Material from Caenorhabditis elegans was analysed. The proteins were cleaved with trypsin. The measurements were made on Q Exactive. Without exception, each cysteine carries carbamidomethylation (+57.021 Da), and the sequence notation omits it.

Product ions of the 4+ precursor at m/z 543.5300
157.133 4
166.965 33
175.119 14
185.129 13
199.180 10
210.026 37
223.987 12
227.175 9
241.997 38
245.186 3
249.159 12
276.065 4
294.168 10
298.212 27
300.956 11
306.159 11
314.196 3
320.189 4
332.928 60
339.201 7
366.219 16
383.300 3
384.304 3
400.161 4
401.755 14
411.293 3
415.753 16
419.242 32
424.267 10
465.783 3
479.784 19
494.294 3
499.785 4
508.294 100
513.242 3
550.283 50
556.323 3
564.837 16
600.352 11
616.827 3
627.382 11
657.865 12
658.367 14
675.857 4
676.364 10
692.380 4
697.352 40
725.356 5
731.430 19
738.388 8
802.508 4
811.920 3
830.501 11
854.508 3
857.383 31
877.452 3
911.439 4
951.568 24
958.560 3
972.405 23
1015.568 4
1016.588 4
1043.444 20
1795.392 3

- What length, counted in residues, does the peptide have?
  It contains 19 residues.

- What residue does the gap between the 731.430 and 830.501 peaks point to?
  Measured gap 99.071 versus residue mass 99.068: a match to valine (V).

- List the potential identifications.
  - HRPIGLGVQGLADCFMLMR - secure, 99%

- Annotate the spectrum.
  508.29	b10++
550.28	y4+
697.35	y5+
419.24	y3+
857.38	y6+
972.41	y7+
1043.44	y8+
731.43	b7+
479.78	b9++
366.22	b7++
415.75	b8++
564.84	b11++
175.12	y1+
658.37	b13++ 13C
185.13	int. LA
657.87	b13++
306.16	y2+
830.50	b8+
600.35	b12++
294.17	b2+
424.27	int. RPIG
339.20	b10+++
320.19	b9+++
499.79	b10-NH3++
276.07	int. DC
802.51	a8+
1015.57	b10+
157.13	int. LA-CO
556.32	b11-NH3++
958.56	b9+

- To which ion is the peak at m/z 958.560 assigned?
  Identity of m/z 958.560: b9+ - the first 9 residues (HRPIGLGVQ), charge 1+.

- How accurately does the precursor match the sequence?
  Taking 543.5313 as the calculated m/z, the error equals -2.4 ppm.